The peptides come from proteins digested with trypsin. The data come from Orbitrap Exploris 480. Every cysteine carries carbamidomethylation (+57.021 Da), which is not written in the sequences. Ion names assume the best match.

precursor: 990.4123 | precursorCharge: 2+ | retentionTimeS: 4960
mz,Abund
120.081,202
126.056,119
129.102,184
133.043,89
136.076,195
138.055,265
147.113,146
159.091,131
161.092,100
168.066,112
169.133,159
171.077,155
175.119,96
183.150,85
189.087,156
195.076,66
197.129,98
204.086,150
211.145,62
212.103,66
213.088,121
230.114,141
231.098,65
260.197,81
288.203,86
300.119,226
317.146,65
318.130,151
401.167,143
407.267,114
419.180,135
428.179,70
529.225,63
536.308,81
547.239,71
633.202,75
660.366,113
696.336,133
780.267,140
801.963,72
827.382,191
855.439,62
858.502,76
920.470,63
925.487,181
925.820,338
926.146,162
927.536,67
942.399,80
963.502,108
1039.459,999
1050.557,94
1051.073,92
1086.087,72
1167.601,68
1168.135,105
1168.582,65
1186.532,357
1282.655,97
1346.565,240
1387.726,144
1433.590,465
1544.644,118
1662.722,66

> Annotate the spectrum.
y8 = 1039.46 | y11 = 1433.59 | y9 = 1186.53 | y10 = 1346.57 | b3-H2O = 300.12 | immonium F = 120.08 | y6 = 827.38 | y1-H2O = 129.10 | b2 = 189.09 | b2-H2O = 171.08 | b3 = 318.13 | y1 = 147.11 | b4-H2O = 401.17 | internal TQ = 230.11 | internal PDMCEF = 780.27 | b4 = 419.18 | y5 = 696.34 | internal PD = 213.09 | y12-NH3 = 1544.64 | y3 = 407.27 | a2 = 161.09 | immonium C(cam) = 133.04 | y2 = 260.20 | y4 = 536.31 | y7 = 942.40 | internal PDMCE = 633.20 | b5 = 547.24 | y13 = 1662.72 | internal TQ-H2O = 212.10 | internal ET = 231.10 | internal TQS = 317.15 | b5-H2O = 529.23

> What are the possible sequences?
TSETQSCFPDMCEFLK [almost certain, 99%]